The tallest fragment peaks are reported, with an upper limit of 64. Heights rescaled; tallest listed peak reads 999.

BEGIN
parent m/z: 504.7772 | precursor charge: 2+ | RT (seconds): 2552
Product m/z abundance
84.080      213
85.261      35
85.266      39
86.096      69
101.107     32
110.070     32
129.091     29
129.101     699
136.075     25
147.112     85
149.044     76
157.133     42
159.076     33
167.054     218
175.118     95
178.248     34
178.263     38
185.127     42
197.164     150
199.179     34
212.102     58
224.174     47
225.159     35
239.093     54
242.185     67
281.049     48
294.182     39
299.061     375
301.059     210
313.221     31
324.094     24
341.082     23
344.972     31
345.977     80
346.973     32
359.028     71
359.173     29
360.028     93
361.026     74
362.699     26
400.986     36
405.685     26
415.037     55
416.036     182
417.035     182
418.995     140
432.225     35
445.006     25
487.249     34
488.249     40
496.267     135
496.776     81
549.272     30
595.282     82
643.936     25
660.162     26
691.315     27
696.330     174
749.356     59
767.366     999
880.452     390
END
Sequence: KIATYQER
Confidence in the match: almost certain, 99%
PTMs: none | Cleavages seen: 6 of 7 | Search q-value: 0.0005 | Neutral mass: 1007.540 Da
Ion assignments: y1 +R = 175.118, y3 +QE = 432.225, y4 +Y = 595.282, y5 +T = 696.330, y6 +A = 767.366, y7 +I = 880.452, b2 +KI = 242.185, b3 +A = 313.221, y6-H2O = 749.356, b2-H2O = 224.174, b2-NH3 = 225.159, a1 = 101.107, precursor-NH3 2+ = 496.267, imm K-NH3 = 84.080, imm L/I = 86.096, imm Y = 136.075

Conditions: Proteins were digested with trypsin. Dissociation method: HCD.